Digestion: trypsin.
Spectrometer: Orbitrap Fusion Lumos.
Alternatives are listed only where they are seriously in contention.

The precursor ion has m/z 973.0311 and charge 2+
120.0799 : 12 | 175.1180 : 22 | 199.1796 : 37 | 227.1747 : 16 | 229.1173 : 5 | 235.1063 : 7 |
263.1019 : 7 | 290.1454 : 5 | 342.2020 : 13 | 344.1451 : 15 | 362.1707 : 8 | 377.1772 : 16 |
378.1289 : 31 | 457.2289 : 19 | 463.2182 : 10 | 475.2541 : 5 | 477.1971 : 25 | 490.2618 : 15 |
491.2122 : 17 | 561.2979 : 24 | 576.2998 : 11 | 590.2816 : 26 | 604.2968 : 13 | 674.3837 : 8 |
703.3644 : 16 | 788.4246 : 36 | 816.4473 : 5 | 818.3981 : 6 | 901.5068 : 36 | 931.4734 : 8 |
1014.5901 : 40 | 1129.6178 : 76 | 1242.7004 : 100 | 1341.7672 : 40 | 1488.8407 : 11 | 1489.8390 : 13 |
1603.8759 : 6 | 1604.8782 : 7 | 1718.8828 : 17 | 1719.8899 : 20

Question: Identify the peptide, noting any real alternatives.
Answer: IIDDFVIDLINIALSDR 99%

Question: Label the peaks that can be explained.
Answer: {"120.0799": "immonium F", "175.1180": "y1", "199.1796": "a2", "227.1747": "b2", "229.1173": "internal ID", "235.1063": "internal DF-CO", "263.1019": "internal DF", "290.1454": "y2", "342.2020": "b3", "344.1451": "internal IDD", "362.1707": "internal DFV", "377.1772": "y3", "378.1289": "internal DDF", "457.2289": "b4", "475.2541": "internal DFVI", "477.1971": "internal DDFV", "490.2618": "y4", "491.2122": "internal IDDF", "561.2979": "y5", "576.2998": "a5", "604.2968": "b5", "674.3837": "y6", "703.3644": "b6", "788.4246": "y7", "816.4473": "b7", "901.5068": "y8", "931.4734": "b8", "1014.5901": "y9", "1129.6178": "y10", "1242.7004": "y11", "1341.7672": "y12", "1488.8407": "y13", "1489.8390": "y13 isotope", "1603.8759": "y14", "1604.8782": "y14 isotope", "1718.8828": "y15", "1719.8899": "y15 isotope"}

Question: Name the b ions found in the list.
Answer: b2, b3, b4, b5, b6, b7 and b8.

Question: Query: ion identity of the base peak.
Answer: m/z 1242.7004, ion y11, the last 11 residues (IDLINIALSDR), charge 1+.